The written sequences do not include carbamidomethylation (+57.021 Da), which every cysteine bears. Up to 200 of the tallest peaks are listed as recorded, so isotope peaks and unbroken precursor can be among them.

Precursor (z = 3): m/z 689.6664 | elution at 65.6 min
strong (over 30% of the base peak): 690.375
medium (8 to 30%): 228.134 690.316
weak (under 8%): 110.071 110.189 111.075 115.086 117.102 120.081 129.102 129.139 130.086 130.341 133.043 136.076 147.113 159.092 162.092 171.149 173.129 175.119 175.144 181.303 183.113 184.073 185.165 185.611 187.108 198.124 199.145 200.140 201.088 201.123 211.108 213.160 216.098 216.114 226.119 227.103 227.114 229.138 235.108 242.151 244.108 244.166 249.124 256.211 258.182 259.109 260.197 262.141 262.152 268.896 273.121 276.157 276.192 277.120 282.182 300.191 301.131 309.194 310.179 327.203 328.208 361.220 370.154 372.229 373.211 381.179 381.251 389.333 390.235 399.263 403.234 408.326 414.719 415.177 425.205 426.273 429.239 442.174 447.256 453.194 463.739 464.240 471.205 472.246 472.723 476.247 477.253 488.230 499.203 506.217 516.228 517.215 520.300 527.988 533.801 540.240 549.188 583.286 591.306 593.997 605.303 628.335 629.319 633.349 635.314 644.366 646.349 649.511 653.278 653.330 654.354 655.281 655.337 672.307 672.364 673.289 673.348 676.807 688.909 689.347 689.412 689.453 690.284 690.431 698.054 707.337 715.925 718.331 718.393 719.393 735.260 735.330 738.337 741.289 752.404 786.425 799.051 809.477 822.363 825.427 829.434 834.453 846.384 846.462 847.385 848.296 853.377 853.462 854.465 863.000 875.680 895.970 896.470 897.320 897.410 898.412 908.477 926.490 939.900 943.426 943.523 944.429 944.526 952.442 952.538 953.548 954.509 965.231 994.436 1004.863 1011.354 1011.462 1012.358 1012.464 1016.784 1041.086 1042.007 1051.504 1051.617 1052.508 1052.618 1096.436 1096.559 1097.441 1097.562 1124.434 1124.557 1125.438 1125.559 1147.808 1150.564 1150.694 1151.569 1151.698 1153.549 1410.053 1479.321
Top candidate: [Acetyl]-FSGYREDNIPQLEDVSR
Reliability: 90%
PTMs: acetylation on the N-terminus
Precursor error: +3.3 ppm
Share of listed intensity explained: 4%
Bonds covered: 7 of 16
From protein: Tyrosine 3-monooxygenase (TH, P07101)
Residues: 292-308
Taxon: Homo sapiens
Precursor neutral mass: 2065.977 Da
What each peak is: imm. F (120.081), imm. Y (136.076), a1+ (162.092), y1+ (175.119), a2+ (249.124), b2-H2O+ (259.109), y2+ (262.152), b2+ (277.120), y3+ (361.220), y7-H2O++ (414.719), y8++ (472.246), y4+ (476.247), y4+ M+1 (477.253), b8++ (506.217)

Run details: Organism of origin: Homo sapiens. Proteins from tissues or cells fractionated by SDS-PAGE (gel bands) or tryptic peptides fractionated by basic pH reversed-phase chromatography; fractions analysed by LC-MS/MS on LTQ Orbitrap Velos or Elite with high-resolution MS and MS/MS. The protease here was trypsin. Acquired with HCD fragmentation.